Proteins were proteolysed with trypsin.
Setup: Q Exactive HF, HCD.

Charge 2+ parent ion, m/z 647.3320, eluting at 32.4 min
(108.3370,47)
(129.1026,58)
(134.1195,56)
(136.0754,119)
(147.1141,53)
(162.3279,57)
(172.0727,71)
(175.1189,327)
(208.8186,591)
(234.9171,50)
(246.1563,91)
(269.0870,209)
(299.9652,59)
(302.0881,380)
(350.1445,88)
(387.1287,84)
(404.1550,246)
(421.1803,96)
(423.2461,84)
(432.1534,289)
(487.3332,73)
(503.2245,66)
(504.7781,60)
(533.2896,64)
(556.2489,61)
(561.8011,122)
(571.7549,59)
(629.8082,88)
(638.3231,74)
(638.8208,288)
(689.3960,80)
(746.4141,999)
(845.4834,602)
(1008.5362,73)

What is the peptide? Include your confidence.
GNGGYVGSDKIAR
Match probability: 99%

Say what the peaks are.
746.4141 → y7
845.4834 → y8
175.1189 → y1
432.1534 → b5-NH3
638.8208 → prec-NH3++
269.0870 → b4-NH3
561.8011 → y11++
136.0754 → Imm-Y
246.1563 → y2
423.2461 → y8++
689.3960 → y6
638.3231 → prec-H2O++
487.3332 → y4
1008.5362 → y9
172.0727 → b2
533.2896 → y10++
504.7781 → y9++

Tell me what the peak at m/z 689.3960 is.
mz=689.3960; ion=y6; description=the last 6 residues (SDKIAR), charge 1+

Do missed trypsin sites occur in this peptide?
1 left uncut: after K10.